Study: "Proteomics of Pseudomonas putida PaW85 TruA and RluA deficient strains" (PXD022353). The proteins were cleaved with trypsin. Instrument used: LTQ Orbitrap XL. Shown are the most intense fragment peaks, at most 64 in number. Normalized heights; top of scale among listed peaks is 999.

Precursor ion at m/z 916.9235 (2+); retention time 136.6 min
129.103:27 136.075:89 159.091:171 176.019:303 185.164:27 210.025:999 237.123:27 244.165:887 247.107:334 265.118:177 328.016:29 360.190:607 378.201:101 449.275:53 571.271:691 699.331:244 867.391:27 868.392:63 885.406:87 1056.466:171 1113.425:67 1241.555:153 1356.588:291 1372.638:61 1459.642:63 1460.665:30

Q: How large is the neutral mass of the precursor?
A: The expression (m/z − 1.00728) × 2 evaluates to 1831.832 Da.

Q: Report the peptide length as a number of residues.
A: It has 17 residues.

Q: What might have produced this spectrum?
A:
- YTLVDGQGNWGAPDDPK | 0.99

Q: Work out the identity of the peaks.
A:
- 244.165: y2+
- 571.271: y5+
- 360.190: b3-H2O+
- 247.107: b2-H2O+
- 1356.588: y13+
- 699.331: y7+
- 265.118: b2+
- 1056.466: y10+
- 159.091: W immonium
- 1241.555: y12+
- 378.201: b3+
- 136.075: Y immonium
- 885.406: y8+
- 868.392: y8-NH3+
- 237.123: a2+
- 867.391: y8-H2O+
- 129.103: y1-H2O+

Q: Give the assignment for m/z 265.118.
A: m/z 265.118, ion b2+, the first 2 residues (YT), charge 1+.

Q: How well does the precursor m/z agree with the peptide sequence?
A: Compared with the calculated m/z (916.9261), the error amounts to -2.9 ppm.

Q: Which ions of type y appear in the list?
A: y2, y5, y7, y8, y10, y12 and y13.